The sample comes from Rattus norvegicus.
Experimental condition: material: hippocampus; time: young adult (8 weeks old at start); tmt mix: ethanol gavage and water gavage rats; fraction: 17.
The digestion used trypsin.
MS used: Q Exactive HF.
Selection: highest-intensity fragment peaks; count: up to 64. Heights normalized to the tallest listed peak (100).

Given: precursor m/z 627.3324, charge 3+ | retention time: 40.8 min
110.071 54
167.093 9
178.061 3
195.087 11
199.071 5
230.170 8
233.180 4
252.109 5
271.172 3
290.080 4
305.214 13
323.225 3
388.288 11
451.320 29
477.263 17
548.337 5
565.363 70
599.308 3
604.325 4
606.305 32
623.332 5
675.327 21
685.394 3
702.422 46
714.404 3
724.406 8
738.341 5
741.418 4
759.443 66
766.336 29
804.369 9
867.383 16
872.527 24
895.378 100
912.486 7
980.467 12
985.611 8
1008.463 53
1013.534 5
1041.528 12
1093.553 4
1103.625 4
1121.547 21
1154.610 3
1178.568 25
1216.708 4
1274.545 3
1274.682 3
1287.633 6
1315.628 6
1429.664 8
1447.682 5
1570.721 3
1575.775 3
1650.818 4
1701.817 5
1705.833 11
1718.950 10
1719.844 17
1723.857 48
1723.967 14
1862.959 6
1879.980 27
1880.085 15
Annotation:
110.07: imm. H
167.09: GH-CO internal
195.09: GH internal
252.11: HN internal
290.08: EC[Carbamidomethyl] internal
305.21: cleaved tag
451.32: y1
477.26: b2
548.34: y2-NH3
565.36: y2
606.31: b3
685.39: y3-NH3
702.42: y3
738.34: a4
759.44: y4
766.34: b4
867.38: a5
872.53: y5
895.38: b5
980.47: a6
985.61: y6
1008.46: b6
1093.55: a7
1121.55: b7
1178.57: b8
1274.68: y8
1287.63: a9
1315.63: b9
1429.66: b10
1879.98: precursor
Suggested sequence: [TMTpro]-GDEC[Carbamidomethyl]ELLGHNK[TMTpro] (firm, 99%)
PTMs: a TMTpro tag on the N-terminus, carbamidomethylation on C4 and a TMTpro tag on K11 | Chemical formula: C67[13C]14H132N18[15N]4O26S | Error: -0.1 ppm | Cleavages seen: 9 of 10 | Protein match: Elongation factor Tu, mitochondrial (Tufm, P85834) | Organism: Rattus norvegicus